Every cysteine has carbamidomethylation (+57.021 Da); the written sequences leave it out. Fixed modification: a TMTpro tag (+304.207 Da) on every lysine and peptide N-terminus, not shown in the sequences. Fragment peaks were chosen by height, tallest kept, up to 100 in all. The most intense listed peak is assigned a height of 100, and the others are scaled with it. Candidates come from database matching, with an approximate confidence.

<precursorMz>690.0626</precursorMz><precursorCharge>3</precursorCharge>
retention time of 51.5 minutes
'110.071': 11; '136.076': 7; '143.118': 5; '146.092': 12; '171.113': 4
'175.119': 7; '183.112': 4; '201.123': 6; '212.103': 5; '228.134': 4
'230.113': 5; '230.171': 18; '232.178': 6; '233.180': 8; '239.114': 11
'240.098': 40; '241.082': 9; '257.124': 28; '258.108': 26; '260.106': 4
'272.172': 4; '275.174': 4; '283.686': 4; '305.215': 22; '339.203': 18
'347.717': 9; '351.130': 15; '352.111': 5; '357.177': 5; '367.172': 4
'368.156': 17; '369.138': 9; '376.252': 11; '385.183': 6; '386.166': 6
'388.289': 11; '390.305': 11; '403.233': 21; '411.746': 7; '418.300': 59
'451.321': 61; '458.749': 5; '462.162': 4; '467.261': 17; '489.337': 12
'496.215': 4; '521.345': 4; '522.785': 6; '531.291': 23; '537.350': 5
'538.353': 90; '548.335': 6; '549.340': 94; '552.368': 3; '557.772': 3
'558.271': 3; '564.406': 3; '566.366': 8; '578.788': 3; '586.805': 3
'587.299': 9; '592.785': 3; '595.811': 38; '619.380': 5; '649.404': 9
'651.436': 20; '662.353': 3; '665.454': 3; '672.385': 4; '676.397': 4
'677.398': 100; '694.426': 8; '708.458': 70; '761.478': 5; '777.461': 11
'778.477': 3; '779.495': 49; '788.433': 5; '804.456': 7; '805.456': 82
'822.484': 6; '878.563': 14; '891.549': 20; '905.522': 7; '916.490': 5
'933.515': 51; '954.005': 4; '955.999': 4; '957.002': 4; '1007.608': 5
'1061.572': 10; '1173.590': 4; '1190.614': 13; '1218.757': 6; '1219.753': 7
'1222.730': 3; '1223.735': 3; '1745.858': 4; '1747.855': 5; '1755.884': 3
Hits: {"LMQQQQEVAGLSK": "high"}
PTMs: only the fixed ones; Chemical formula: C77[13C]14H156N20[15N]4O27S; Precursor error: +0.8 ppm; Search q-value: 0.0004; Precursor neutral mass: 2067.166 Da; Order not shown by the fragments: none
Peak assignments:
ion	m/z
internal-VA-CO	143.118
internal-VA	171.113
internal-LS-H2O	183.112
internal-LS	201.123
internal-VAG	228.134
internal-QE-CO	230.113
internal-QE-H2O	240.098
internal-QQ	257.124
internal-QE	258.108
internal-MQ	260.106
tag ion	305.215
internal-QEV	357.177
internal-QQE-H2O	368.156
internal-QQQ	385.183
internal-QQE	386.166
a1	390.305
b1	418.300
y1	451.321
a2	521.345
y2	538.353
b2	549.340
a3	649.404
y3	651.436
b3	677.398
y4	708.458
y5-H2O	761.478
a4	777.461
y5	779.495
b4-NH3	788.433
b4	805.456
y6	878.563
a5	905.522
b5-NH3	916.490
b5	933.515
y7	1007.608
b6	1061.572
b7-NH3	1173.590
b7	1190.614

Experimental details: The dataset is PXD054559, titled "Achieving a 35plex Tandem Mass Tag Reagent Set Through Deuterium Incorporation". Derived from Homo sapiens. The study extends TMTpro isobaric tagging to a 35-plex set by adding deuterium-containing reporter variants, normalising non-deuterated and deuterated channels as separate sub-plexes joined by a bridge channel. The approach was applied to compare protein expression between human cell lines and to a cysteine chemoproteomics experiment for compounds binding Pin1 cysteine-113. Sample details: material: cells. Proteolysis was carried out with trypsin. The method of fragmentation was HCD.